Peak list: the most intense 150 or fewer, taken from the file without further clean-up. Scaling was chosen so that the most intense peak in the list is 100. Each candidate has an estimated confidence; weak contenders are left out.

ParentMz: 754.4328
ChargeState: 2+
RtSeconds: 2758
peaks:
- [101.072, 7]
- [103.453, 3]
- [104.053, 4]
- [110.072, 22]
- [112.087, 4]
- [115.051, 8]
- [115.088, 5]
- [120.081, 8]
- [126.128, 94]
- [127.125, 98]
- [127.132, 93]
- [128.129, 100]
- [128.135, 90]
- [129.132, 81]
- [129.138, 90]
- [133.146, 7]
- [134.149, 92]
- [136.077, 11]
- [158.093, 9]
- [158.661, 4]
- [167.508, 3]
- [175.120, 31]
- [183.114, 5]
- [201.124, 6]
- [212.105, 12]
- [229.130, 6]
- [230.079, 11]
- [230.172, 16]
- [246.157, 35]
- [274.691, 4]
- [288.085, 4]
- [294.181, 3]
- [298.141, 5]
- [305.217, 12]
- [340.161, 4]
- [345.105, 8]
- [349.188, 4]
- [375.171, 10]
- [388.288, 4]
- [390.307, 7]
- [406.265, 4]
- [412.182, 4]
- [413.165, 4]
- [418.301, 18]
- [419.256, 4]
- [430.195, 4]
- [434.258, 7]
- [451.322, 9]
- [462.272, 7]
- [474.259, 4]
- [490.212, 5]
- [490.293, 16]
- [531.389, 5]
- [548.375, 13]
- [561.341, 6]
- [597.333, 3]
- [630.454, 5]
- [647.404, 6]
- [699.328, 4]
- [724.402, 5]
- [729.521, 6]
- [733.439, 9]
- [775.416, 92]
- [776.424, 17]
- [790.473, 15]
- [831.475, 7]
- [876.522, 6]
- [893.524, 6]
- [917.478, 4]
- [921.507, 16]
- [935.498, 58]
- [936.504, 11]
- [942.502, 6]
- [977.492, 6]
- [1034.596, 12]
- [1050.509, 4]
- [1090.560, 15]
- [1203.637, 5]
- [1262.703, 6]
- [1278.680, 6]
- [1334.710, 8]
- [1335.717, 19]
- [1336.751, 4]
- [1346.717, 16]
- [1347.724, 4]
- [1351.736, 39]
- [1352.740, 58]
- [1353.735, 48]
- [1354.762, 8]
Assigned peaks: 175.120 -> y1, 246.157 -> y2, 294.181 -> y5++, 775.416 -> y7, 1090.560 -> y10, 418.301 -> b1, 531.389 -> b2, 733.439 -> b4, 790.473 -> b5, 921.507 -> b6, 1034.596 -> b7, 1262.703 -> b9, 158.093 -> y1-NH3, 229.130 -> y2-NH3, 390.307 -> a1, 104.053 -> imm(M), 112.087 -> imm(R-NH3), 305.217 -> whole tag, 126.128 -> reporter, 127.125 -> reporter, 127.132 -> reporter, 128.129 -> reporter, 128.135 -> reporter, 129.132 -> reporter, 129.138 -> reporter, 133.146 -> reporter, 134.149 -> reporter, 776.424 -> y7 iso1
Matches:
  [+304.2071]-LLSDGMLVEAR: high
Mass error: +7.3 ppm | Bonds covered: 8 of 10 | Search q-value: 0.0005 | From protein: Histone deacetylase 11 (Hdac11, Q91WA3)

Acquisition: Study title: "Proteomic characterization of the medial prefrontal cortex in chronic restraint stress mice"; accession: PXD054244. Sample species: Mus musculus. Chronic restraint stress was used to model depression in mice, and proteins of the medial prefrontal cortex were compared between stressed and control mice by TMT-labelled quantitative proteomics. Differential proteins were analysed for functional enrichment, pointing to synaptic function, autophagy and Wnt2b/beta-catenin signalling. Sample details: material: medial prefrontal cortex. For digestion, trypsin was used. Instrument | Orbitrap Fusion Lumos.